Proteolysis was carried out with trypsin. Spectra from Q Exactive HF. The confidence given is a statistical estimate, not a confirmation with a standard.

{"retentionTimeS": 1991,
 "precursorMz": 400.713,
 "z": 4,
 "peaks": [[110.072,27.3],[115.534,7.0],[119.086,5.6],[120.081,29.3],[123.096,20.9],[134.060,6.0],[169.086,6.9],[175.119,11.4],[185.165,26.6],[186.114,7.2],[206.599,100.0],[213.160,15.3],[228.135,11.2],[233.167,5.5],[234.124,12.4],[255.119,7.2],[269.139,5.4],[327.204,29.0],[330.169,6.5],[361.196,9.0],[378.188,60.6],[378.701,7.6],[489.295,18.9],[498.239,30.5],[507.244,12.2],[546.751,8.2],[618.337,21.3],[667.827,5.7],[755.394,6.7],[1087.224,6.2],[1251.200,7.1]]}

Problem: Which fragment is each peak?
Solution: 498.239 -> y7-H2O++ | 120.081 -> imm(F) | 327.204 -> b3 | 110.072 -> imm(H) | 185.165 -> a2 | 618.337 -> y4 | 489.295 -> y3 | 213.160 -> b2 | 507.244 -> y7++ | 175.119 -> y1 | 228.135 -> internal-LN | 361.196 -> y2 | 755.394 -> y5

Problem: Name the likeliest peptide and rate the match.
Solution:
1) VLNFIEEHEKWR (0.99)

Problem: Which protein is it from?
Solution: Serine hydroxymethyltransferase (glyA, Q8U039), residues 10 to 21.

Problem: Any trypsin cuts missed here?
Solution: 1 missed: after K10.

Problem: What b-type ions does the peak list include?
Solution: b2 and b3.

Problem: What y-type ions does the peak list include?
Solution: y1, y2, y3, y4, y5 and y7.